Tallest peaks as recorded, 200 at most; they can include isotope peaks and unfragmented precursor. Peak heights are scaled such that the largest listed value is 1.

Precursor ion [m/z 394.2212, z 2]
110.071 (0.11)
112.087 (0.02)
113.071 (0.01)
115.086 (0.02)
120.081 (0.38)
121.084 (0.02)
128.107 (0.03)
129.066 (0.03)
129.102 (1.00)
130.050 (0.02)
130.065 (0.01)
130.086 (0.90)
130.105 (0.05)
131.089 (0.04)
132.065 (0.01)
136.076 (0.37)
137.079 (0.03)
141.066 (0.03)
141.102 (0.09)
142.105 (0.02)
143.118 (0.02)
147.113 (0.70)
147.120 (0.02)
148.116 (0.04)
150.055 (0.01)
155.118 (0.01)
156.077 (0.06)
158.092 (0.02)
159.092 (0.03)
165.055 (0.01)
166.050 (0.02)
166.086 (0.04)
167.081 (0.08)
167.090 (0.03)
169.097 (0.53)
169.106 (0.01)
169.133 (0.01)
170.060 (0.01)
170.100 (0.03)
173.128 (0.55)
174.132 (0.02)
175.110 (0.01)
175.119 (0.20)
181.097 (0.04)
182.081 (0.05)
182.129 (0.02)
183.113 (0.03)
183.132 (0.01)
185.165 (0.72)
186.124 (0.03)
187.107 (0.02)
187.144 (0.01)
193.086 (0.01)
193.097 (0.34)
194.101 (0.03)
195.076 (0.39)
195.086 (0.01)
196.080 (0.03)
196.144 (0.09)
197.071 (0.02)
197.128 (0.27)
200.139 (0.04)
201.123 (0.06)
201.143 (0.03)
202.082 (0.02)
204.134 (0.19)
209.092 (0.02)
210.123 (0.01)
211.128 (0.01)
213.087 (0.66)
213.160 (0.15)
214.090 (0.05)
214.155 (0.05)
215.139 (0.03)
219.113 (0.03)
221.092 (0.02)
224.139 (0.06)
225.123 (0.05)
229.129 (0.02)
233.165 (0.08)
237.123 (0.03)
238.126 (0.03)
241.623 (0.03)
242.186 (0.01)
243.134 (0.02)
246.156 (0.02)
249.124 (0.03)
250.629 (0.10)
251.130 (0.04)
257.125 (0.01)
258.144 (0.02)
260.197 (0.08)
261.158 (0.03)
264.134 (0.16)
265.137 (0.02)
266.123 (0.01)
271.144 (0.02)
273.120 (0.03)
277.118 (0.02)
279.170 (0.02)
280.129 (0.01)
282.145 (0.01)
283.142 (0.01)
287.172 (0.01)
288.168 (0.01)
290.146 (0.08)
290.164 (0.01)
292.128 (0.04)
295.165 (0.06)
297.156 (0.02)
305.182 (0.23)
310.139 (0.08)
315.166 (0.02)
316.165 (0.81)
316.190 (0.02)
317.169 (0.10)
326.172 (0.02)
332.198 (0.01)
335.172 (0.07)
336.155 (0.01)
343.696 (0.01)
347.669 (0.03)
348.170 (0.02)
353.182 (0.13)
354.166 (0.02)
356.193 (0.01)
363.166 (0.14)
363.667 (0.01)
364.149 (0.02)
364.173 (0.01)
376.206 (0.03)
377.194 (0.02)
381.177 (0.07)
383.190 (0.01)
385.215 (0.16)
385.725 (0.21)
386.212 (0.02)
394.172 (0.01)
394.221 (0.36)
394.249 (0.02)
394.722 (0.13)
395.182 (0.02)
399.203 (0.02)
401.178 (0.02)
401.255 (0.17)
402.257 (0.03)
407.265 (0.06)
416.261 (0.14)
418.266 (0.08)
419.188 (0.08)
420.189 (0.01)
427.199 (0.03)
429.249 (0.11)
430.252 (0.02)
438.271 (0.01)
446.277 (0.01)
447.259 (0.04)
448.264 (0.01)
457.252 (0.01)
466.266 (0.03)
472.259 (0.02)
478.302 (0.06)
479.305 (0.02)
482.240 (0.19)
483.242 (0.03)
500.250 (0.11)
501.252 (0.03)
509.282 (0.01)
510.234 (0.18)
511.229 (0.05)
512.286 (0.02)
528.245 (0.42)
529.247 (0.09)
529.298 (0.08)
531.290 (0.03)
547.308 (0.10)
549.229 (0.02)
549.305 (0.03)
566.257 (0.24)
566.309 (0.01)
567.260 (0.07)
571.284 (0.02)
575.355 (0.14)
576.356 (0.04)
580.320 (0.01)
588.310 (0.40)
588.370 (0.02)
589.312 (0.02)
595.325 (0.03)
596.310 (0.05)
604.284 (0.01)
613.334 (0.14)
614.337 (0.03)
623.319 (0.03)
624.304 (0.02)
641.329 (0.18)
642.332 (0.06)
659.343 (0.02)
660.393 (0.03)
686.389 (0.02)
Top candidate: (-17.03)-QTPAFLK, 99%
Modifications: cyclisation to pyroglutamate on the N-terminus
Chemical formula: C38H58N8O10
Theoretical neutral mass: 786.4276 Da
Mass error: +0.3 ppm
Bonds covered: 5 of 6
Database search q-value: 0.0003
Order taken from the database: Q1-T2
Annotation:
120.081	F immonium
121.084	F immonium iso1
129.102	y1-H2O
130.086	y1-NH3
131.089	y1-NH3 iso1
147.113	y1
148.116	y1 iso1
195.076	b2-H2O
196.080	b2-H2O iso1
213.087	b2
214.090	b2 iso1
242.186	y2-H2O
260.197	y2
282.145	a3
292.128	b3-H2O
310.139	b3
316.165	internal PAF
317.169	internal PAF iso1
332.198	internal AFL
353.182	a4
363.166	b4-H2O
364.149	b4-NH3
364.173	b4-H2O iso1
381.177	b4
385.215	precursor-H2O(2+)
394.221	precursor(2+)
394.722	precursor(2+) iso1
407.265	y3
429.249	internal PAFL
430.252	internal PAFL iso1
478.302	y4
479.305	y4 iso1
500.250	a5
501.252	a5 iso1
510.234	b5-H2O
528.245	b5
529.247	b5 iso1
575.355	y5
576.356	y5 iso1
613.334	a6
614.337	a6 iso1
623.319	b6-H2O
624.304	b6-NH3
641.329	b6
642.332	b6 iso1

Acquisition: The sample was sourced from Bos taurus. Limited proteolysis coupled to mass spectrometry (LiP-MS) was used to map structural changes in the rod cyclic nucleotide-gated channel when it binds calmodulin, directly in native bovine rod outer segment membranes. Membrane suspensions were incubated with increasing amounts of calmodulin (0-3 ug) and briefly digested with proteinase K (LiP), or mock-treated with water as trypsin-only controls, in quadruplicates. Experimental condition: material: rod outer segment membranes. Enzyme used for proteolysis: trypsin. Run on Orbitrap Exploris 480, fragmented with HCD.